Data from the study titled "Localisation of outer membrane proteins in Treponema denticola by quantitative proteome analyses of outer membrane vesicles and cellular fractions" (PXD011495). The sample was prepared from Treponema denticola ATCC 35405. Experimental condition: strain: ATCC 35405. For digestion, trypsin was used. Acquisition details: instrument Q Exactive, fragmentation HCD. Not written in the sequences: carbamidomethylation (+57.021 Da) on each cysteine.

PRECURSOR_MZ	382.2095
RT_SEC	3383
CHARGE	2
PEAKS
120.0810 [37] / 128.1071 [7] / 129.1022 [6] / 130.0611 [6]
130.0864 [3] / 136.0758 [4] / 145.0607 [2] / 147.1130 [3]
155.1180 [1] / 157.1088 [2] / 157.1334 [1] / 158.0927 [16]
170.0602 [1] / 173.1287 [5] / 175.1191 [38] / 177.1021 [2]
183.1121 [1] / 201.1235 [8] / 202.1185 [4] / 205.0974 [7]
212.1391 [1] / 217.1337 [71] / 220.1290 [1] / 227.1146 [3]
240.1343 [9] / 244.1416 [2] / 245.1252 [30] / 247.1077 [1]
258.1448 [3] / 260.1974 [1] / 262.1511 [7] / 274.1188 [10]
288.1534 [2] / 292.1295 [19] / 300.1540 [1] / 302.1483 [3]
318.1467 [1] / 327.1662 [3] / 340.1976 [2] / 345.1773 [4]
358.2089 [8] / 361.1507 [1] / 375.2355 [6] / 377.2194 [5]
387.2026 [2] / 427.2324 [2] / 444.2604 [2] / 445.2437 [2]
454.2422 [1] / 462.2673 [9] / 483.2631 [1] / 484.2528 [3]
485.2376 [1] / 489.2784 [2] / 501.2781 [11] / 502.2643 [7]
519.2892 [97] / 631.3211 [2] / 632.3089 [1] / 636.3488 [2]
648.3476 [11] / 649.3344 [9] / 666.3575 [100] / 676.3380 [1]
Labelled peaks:
immonium F 120.08
int GS 145.06
y1-H2O 157.11
y1-NH3 158.09
int SL-CO 173.13
y1 175.12
int FG-CO 177.10
int SL-H2O 183.11
int SL 201.12
int FG 205.10
a2 217.13
int GSL-H2O 240.13
y2-H2O 244.14
b2 245.13
int GSL 258.14
y2 262.15
int FGS-H2O 274.12
int SLS 288.15
int FGS 292.13
b3 302.15
int GSLS 345.18
y3-NH3 358.21
y3 375.24
y4-H2O 444.26
y4-NH3 445.24
y4 462.27
b5-H2O 484.25
y5-H2O 501.28
b5 502.26
y5 519.29
y6-H2O 648.35
y6-NH3 649.33
y6 666.36
Candidate sequences: {"PFGSLSR": 0.99}
Calculated mass: 762.4024 Da
Precursor error: +2.6 ppm
Share of listed intensity explained: 88%
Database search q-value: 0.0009
Protein: V-type ATP synthase beta chain (atpB, Q73M29)
Location: 324-330
Species: Treponema denticola
Precursor neutral mass: 762.404 Da
Specificity: one end was not made by the enzyme
Residues whose order the peaks leave open: none